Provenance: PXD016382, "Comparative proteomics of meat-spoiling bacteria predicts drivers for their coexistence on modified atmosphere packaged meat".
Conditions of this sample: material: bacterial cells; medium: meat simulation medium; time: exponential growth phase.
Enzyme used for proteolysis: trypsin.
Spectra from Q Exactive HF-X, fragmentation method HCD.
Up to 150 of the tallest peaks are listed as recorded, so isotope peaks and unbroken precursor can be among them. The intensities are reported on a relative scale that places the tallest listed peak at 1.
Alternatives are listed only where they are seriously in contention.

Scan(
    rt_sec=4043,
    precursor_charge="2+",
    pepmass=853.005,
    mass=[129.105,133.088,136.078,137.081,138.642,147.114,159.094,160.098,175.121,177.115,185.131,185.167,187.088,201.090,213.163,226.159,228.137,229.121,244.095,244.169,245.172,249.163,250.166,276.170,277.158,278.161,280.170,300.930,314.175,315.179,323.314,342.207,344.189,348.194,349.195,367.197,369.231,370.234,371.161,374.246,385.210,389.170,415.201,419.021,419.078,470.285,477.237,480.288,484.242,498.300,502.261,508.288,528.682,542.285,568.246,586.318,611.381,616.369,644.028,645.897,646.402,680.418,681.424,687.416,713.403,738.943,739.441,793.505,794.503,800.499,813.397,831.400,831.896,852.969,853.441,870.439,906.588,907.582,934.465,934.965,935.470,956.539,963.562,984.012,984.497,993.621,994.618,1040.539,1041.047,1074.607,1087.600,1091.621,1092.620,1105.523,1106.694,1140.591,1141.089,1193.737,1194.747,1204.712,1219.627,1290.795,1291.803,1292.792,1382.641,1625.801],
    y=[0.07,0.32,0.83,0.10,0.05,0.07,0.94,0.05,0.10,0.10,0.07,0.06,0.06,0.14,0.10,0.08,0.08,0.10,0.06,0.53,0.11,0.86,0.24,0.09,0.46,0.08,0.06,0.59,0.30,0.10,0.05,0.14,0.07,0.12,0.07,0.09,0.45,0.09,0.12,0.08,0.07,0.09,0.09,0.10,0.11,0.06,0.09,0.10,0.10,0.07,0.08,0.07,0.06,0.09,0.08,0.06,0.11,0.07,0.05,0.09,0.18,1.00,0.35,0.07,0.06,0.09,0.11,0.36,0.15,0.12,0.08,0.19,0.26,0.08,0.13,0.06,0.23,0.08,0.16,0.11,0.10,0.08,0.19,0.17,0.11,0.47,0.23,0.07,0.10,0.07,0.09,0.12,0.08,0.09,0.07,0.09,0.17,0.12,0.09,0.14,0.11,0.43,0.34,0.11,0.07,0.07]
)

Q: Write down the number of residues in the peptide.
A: Length: 15 residues.

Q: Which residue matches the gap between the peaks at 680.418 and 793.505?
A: Here the gap is 113.087, a match for leucine or isoleucine (L/I) with its residue mass of 113.084.

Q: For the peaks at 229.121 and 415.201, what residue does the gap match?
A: Gap 186.080: tryptophan (W), residue mass 186.079.

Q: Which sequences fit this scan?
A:
1. LDWPSLSILPLTPPR | strong

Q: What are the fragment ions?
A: y6+ at 680.42; Imm-W at 159.09; y9+ at 993.62; y3+ at 369.23; y12+ at 1290.80; y7+ at 793.51; y6+ isotope at 681.42; y12+ isotope at 1291.80; y9+ isotope at 994.62; y8+ at 906.59; y7+ isotope at 794.50; y11+ at 1193.74; y13++ isotope at 739.44; internal PSLSIL at 611.38; y1+ at 175.12; b2+ at 229.12; y12++ at 645.90; b3+ at 415.20; y13++ at 738.94; y3+ isotope at 370.23; y11+ isotope at 1194.75; y10+ at 1106.69; internal PSLS at 385.21; internal PSLSI at 498.30; y4+ at 470.29; Imm-W isotope at 160.10

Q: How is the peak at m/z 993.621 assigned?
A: Ion y9+ is the peak at m/z 993.621: the last 9 residues (SILPLTPPR), charge 1+.